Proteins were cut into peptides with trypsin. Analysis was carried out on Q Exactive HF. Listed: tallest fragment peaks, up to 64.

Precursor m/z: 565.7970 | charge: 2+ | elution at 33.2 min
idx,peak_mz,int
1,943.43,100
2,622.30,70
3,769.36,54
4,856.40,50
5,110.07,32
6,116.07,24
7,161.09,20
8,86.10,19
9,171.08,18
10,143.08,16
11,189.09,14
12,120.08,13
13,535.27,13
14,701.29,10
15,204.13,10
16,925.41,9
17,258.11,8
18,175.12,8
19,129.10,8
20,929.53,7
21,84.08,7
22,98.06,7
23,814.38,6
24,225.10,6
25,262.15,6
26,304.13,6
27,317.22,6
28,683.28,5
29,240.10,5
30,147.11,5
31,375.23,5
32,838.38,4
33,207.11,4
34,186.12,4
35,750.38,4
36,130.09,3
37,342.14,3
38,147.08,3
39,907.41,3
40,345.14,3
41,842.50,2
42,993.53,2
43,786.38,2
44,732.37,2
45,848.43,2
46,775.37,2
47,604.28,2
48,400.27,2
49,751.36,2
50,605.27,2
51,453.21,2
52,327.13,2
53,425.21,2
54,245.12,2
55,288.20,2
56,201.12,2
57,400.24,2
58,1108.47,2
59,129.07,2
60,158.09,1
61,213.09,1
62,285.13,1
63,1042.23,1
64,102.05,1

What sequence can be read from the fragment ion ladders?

Precursor at m/z 565.7970 and 2+, hence neutral mass 1129.579 Da.

y series | from C-terminus | start H2O + H+ (19.018):
y1 147.11: +128.09 = K
y2 204.13: +57.02 = G
y3 317.22: +113.09 = L/I
y? 993.53: +676.31 = residues not identified by this step
MH+ minus the last y ion: 137.06 = H

b-ion series, N-terminus onward, starting at 1.007 (a proton):
b2 225.10: +224.09 = maybe H + S; order not shown
b4 453.21: +228.11 = maybe D + L/I, or E + V, or M + P; order not shown
b6 701.29: +248.08 = maybe M(+15.99) + T; order not shown
b7 814.38: +113.09 = L/I
Interval from the last b ion to the full peptide (MH+ less H2O): 298.20 = residues not identified by this step

Across the two ladders, b 225.10 to the complement of y 993.53: 87.04 = S

Reading, N- to C-terminus: HS[228.11 Da][248.08 Da]LLGK (unresolved stretches are given as masses). Leu and Ile weigh the same, so both are written L.

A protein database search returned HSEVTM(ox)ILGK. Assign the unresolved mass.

The gap of 228.11 is EV, calculated 228.111.
The gap of 248.08 is TM(ox), calculated 248.083.
Whole peptide: calculated 1129.580 Da, measured 1129.579.

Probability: 0.99
Interpreted peaks:
84.08	K-NH3 immonium
86.10	L/I immonium
102.05	E immonium
110.07	H immonium
129.10	y1-H2O
130.09	y1-NH3
147.11	y1
186.12	y2-H2O
204.13	y2
225.10	b2
317.22	y3
342.14	b6-H2O 2+
425.21	a4
453.21	b4
683.28	b6-H2O
701.29	b6
750.38	b7-CH4SO
786.38	a7
814.38	b7
842.50	y8-CH4SO
929.53	y9-CH4SO
993.53	y9